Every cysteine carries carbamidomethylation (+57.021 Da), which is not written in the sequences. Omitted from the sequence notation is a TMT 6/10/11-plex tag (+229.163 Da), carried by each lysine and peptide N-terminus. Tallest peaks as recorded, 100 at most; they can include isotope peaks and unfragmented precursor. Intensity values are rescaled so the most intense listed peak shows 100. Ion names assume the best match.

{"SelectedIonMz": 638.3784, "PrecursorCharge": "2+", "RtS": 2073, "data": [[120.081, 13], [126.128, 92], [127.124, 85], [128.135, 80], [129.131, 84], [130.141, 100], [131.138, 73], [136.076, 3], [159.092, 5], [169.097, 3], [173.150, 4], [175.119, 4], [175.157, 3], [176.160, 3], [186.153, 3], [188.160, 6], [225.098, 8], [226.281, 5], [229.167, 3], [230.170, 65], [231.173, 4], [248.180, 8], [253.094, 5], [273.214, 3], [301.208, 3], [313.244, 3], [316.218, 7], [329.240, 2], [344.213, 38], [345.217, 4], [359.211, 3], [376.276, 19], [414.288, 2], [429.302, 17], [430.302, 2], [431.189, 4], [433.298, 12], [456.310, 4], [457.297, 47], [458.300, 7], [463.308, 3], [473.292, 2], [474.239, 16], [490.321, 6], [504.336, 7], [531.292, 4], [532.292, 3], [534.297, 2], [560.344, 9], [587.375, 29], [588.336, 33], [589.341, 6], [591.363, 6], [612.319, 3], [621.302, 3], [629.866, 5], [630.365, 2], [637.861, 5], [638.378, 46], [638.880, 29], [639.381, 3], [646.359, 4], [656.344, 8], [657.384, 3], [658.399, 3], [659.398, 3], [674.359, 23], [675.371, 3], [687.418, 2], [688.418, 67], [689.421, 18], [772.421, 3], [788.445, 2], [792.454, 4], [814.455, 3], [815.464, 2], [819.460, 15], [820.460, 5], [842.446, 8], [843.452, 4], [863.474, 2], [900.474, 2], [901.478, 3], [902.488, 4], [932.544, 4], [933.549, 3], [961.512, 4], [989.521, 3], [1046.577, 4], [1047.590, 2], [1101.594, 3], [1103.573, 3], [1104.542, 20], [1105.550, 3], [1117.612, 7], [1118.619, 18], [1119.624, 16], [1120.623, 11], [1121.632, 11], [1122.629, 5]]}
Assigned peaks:
376.28,y1 +K
433.30,y2 +G
504.34,y3 +A
591.36,y4 +S
688.42,y5 +P
819.46,y6 +M
932.54,y7 +L
344.21,b1 +N
457.30,b2 +L
588.34,b3 +M
772.42,b5 +PS
900.47,b7 +AG
316.22,a1
429.30,a2
560.34,a3
629.87,prec-NH3(2+)
638.38,prec(2+)
230.17,intact tag
126.13,reporter
127.12,reporter
128.14,reporter
129.13,reporter
130.14,reporter
131.14,reporter
231.17,intact tag iso1
345.22,b1 iso1
430.30,a2 iso1
458.30,b2 iso1
589.34,b3 iso1
630.37,prec-NH3(2+) iso1
638.88,prec(2+) iso1
639.38,prec(2+) iso2
689.42,y5 iso1
820.46,y6 iso1
933.55,y7 iso1
Proposed sequence: NLMPSAGK (0.99)
Formula: C50[13C]8H100N12[15N]2O15S; Theoretical neutral mass: 1274.7422 Da; Error: +0.0 ppm; Explained intensity: 73%; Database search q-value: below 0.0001; Species: Homo sapiens; Residues the ladder does not order: none

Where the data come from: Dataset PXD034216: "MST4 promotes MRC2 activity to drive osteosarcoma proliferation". Sample source (organism): Homo sapiens. Sample details: strain: SaOS-2; material: osteosarcoma cells; tmt mix: MST4 overexpression and empty vector control, three replicates each. Proteolysis: trypsin. Acquisition details: instrument Orbitrap Fusion, fragmentation HCD.